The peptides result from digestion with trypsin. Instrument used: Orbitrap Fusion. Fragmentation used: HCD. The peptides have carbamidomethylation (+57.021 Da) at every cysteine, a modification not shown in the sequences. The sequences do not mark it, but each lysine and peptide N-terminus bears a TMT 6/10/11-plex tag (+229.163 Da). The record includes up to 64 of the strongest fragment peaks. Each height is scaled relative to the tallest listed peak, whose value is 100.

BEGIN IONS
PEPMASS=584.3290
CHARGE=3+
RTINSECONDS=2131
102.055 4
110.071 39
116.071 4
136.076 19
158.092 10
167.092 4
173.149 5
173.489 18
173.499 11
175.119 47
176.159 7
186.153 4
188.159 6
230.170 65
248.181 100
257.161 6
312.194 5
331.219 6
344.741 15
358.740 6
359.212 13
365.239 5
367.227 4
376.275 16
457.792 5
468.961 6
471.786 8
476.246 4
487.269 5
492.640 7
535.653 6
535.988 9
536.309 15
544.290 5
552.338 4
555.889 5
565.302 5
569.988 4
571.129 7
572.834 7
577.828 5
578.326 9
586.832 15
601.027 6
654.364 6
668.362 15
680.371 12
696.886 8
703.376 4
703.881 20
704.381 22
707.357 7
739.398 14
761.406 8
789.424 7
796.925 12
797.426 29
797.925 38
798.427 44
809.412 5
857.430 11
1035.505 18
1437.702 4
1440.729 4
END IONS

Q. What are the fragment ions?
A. 175.12 is y1 +R | 680.37 is y6 | 809.41 is y7 +E | 1035.51 is y9 +PE | 696.89 is y10^2 +K | 359.21 is b1 +E | 358.74 is b2^2 +K | 471.79 is b4^2 +PE | 536.31 is b5^2 +E | 586.83 is b6^2 +T | 668.36 is b7^2 +Y | 703.88 is b8^2 +A | 739.40 is b9^2 +A | 158.09 is y1-NH3 | 257.16 is y2-NH3 | 577.83 is b6-H2O^2 | 331.22 is a1 | 578.33 is p-H2O^3 | 102.06 is immonium E | 136.08 is immonium Y | 230.17 is intact tag | 704.38 is b8^2 M+1

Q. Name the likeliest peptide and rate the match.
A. EKPEETYAAVR
Conf.: firm

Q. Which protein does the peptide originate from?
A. Catenin alpha-3 isoform X2 (A0A480P2K9), residues 873 to 883; it is shared, with other genes numbering 5.